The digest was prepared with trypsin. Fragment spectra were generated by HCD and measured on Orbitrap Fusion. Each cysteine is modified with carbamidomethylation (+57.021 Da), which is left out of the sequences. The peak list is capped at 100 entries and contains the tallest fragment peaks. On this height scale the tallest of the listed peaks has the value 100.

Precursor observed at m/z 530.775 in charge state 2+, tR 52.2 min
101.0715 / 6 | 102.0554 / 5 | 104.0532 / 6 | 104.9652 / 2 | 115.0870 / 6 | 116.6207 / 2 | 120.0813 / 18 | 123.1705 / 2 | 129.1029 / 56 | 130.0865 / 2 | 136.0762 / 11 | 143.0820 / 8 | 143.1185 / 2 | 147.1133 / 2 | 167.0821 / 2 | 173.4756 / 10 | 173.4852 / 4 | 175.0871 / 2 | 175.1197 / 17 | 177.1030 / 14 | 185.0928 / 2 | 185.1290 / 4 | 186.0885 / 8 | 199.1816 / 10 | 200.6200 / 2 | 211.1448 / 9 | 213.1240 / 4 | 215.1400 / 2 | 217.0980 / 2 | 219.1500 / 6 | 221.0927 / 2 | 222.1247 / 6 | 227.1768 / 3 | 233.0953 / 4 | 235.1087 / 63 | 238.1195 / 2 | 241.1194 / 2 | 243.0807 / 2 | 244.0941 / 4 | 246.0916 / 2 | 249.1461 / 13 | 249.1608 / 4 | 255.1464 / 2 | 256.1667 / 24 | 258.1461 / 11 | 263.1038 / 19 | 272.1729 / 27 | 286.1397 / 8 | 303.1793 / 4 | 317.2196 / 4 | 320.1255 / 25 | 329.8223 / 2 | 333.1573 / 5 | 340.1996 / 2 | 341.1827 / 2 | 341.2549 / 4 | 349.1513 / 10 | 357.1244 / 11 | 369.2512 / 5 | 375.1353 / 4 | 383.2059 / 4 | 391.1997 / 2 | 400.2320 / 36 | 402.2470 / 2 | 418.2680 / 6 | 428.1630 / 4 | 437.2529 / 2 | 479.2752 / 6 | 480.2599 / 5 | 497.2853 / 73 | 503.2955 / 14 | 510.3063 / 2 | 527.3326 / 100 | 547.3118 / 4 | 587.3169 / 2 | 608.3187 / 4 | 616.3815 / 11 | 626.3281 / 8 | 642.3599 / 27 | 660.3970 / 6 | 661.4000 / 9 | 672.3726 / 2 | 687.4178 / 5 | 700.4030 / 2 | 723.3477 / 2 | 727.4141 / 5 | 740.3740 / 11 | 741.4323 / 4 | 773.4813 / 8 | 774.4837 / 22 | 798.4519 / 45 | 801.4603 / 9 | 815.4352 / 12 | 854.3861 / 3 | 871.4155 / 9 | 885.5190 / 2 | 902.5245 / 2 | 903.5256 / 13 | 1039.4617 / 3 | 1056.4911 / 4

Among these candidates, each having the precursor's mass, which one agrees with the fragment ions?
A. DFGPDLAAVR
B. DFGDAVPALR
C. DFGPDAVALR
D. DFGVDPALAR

Option D.

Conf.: high
Assigned peaks: 527.3326 = y5, 235.1087 = a2, 798.4519 = y8, 642.3599 = y6, 320.1255 = b3, 263.1038 = b2, 120.0813 = immonium F, 175.1197 = y1, 741.4323 = y7, 510.3063 = y5-NH3
Probable second peptide in the scan: AALIYGQMNEPPGAR, charge 3, m/z 529.94; its peaks: 143.0820 = b2, 256.1667 = b3, 303.1793 = y3, 369.2512 = b4, 400.2320 = y4, 497.2853 = y5, 626.3281 = y6, 740.3740 = y7, 871.4155 = y8, 1056.4911 = y10